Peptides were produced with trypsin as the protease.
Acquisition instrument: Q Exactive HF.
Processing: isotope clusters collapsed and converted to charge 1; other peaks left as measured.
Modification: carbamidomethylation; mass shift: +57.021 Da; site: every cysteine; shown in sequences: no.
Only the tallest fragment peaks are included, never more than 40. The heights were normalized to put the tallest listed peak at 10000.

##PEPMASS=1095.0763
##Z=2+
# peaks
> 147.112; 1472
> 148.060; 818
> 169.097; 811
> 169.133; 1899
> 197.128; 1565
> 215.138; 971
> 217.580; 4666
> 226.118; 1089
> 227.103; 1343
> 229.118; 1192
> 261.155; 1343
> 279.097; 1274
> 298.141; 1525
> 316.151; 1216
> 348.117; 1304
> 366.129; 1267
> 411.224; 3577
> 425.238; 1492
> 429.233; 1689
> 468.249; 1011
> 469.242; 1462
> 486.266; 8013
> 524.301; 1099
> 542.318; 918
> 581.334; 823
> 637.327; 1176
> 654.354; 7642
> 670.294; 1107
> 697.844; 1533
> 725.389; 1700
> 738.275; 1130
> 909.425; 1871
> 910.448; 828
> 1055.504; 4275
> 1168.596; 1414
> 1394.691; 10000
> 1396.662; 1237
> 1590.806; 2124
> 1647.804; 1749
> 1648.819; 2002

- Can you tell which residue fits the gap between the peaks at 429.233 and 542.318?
  Taking the difference yields 113.085, in agreement with leucine or isoleucine (L/I), residue mass 113.084.

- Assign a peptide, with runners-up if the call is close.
  LDVTLGPVPEIGGSEAPAPQNK (prob. 0.99)

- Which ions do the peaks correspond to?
  147.11 -> y1 | 261.16 -> y2 | 486.27 -> y4 | 654.35 -> y6 | 725.39 -> y7 | 1055.50 -> y11 | 1168.60 -> y12 | 1394.69 -> y14 | 697.84 -> y14^2+ | 1590.81 -> y16 | 229.12 -> b2 | 429.23 -> b4 | 542.32 -> b5 | 469.24 -> y4-NH3 | 637.33 -> y6-NH3 | 411.22 -> b4-H2O | 524.30 -> b5-H2O | 581.33 -> b6-H2O | 169.10 -> internal AP | 169.13 -> internal PV-CO | 197.13 -> internal PV | 215.14 -> internal TL | 226.12 -> internal PQ | 227.10 -> internal PE | 298.14 -> internal EAP | 316.15 -> internal DVT

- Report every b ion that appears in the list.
  b2, b4 and b5.

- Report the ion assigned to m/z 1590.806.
  Ion y16 is the peak at m/z 1590.806: the last 16 residues (PVPEIGGSEAPAPQNK), charge 1+.

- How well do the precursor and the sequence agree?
  The theoretical value, m/z 1095.0761, yields a relative error of +0.2 ppm.

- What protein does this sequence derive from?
  Probable rRNA-processing protein EBP2 (EBNA1BP2, Q99848), residues 70 to 91.